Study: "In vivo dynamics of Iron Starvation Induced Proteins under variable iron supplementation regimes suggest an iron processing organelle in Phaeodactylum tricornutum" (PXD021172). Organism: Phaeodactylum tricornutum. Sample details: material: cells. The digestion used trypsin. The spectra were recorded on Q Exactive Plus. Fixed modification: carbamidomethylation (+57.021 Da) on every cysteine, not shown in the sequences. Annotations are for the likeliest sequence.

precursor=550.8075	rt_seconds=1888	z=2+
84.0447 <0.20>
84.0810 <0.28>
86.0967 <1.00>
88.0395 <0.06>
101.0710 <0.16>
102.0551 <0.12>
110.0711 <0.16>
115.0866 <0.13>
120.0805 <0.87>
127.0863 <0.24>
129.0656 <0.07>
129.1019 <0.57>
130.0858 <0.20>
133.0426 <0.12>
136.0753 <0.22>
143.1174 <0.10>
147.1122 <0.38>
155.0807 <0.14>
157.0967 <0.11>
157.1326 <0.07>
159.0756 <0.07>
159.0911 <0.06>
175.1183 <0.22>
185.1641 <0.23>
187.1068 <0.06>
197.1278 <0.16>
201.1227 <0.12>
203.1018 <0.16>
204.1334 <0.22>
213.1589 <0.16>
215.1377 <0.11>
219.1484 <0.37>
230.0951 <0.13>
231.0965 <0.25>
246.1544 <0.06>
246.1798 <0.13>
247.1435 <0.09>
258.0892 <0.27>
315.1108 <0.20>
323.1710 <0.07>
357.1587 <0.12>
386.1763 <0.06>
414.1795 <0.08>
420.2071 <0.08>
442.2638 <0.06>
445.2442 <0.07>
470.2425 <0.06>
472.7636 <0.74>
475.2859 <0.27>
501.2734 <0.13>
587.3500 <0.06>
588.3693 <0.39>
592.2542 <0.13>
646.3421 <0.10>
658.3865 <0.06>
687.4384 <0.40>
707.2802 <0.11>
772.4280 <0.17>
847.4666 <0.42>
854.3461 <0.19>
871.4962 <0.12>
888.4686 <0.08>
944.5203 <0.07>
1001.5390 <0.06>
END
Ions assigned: imm L/I = 86.10; y8^2 = 472.76; a2 = 129.10; y7 = 847.47; y6 = 687.44; y5 = 588.37; y1 = 147.11; imm K-NH3 = 84.08; y4 = 475.29; int(GPC) = 315.11; y1-NH3 = 130.09; imm Q-NH3 = 84.04; imm Q = 101.07; y2 = 246.18; y9^2 = 501.27; int(PCV) = 357.16; imm C(cam) = 133.04; b2 = 157.10; b4 = 414.18; y8 = 944.52; y9 = 1001.54; int(VITQ) = 442.26; int(PCVI) = 470.24
Assignment: VGPCVITQVK (prob. 0.90)
Calculated monoisotopic mass: 1099.6060 Da | Precursor mass error: -5.0 ppm | Share of listed intensity explained: 50% | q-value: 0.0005 | Species: Phaeodactylum tricornutum | Order not shown by the fragments: T7-Q8